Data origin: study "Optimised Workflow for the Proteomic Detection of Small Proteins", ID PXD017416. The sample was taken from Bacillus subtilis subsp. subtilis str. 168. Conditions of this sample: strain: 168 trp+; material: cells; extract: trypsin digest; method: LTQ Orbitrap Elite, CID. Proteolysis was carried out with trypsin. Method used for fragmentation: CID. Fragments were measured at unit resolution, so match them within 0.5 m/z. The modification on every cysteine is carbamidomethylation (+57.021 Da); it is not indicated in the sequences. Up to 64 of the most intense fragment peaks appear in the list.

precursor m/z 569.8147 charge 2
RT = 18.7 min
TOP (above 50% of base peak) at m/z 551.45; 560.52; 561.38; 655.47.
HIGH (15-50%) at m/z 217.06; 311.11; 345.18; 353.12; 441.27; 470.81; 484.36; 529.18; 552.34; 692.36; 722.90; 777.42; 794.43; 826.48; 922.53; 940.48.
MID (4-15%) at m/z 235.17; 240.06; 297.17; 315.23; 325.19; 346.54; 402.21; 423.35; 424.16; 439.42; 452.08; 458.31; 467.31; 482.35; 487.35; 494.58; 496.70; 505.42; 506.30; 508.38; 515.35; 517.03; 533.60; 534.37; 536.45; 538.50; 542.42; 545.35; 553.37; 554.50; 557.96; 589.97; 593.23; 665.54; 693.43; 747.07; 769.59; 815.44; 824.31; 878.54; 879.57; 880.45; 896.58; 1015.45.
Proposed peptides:
  VVNGNPNVKPT | confident, 99%
Molecular formula: C49H83N15O16
Theoretical neutral mass: 1137.6142 Da
Explained intensity: 42%
Cleavages seen: 5 of 10
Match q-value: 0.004
Source protein: Catabolite control protein A (ccpA, P25144)
Protein positions: 23-33
Protein's organism: Bacillus subtilis
Observed mass: 1137.615 Da
Specificity: one end was not made by the enzyme
Order taken from the database: G4-N5, P6-V8, P10-T11
Ion assignments: 217.06 [y2] | 345.18 [y3] | 353.12 [b4-NH3] | 467.31 [b5-NH3] | 470.81 [y9^2+] | 484.36 [b5] | 560.52 [p-H2O^2+] | 655.47 [y6] | 777.42 [b8-NH3] | 794.43 [b8] | 826.48 [y8] | 922.53 [b9] | 940.48 [y9]